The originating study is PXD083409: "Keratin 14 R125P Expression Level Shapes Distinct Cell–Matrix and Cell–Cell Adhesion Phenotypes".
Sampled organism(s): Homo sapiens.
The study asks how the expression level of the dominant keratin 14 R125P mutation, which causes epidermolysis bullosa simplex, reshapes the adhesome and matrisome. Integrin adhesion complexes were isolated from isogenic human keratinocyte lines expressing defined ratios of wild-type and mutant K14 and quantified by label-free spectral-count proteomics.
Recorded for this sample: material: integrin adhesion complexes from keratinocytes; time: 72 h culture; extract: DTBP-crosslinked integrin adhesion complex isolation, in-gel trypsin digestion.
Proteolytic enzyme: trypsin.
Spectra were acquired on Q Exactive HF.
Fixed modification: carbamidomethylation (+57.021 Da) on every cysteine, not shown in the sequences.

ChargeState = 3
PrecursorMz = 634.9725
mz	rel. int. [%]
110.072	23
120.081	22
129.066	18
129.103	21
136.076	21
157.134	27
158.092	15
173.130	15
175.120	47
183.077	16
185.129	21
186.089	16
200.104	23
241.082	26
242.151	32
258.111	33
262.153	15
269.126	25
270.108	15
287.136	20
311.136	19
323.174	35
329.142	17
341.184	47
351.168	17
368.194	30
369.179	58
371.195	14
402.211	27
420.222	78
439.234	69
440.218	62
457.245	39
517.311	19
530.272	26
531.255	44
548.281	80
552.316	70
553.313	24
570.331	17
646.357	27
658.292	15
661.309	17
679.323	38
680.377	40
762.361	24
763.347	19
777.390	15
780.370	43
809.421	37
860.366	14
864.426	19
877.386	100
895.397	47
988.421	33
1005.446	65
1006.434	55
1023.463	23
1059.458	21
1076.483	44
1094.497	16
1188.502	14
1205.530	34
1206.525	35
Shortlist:
#1 QGTVALQEAQD(-18.01)TMQGTSR (0.55)
#2 QGTVALQE(-18.01)AQDTMQGTSR (0.25)
#3 QGTVALQEAQDT(-18.01)MQGTSR (0.10)
The peaks do not settle the modification site.
From protein: Laminin subunit beta-3 (LAMB3, Q13751) | Species: Homo sapiens | Measured neutral mass: 1901.896 Da
Ion assignments, assuming the first:
  877.39 y8
  548.28 y5
  420.22 y4
  552.32 b6-H2O
  439.23 b5-H2O
  1005.45 y9
  440.22 b5-NH3
  369.18 b4-NH3
  175.12 y1
  1076.48 y10
  531.26 y5-NH3
  780.37 y7
  680.38 b7-H2O
  457.25 b5
  679.32 y6
  809.42 b8-H2O
  1206.53 y11 iso1
  1205.53 y11
  258.11 internal QE
  988.42 y9-NH3
  242.15 internal LQ
  368.19 b4-H2O
  402.21 y4-H2O
  157.13 internal AL-CO
  530.27 y5-H2O
  269.13 b3-H2O
  762.36 y7-H2O
  200.10 internal AQ
  1059.46 y10-NH3
  185.13 internal AL
  287.14 b3
  763.35 y7-NH3
  661.31 y6-H2O
  570.33 b6
  186.09 b2
  658.29 y12-H2O^2+
  262.15 y2
  158.09 a2
  270.11 b3-NH3
  860.37 y8-NH3
  1188.50 y11-NH3
  371.20 internal LQE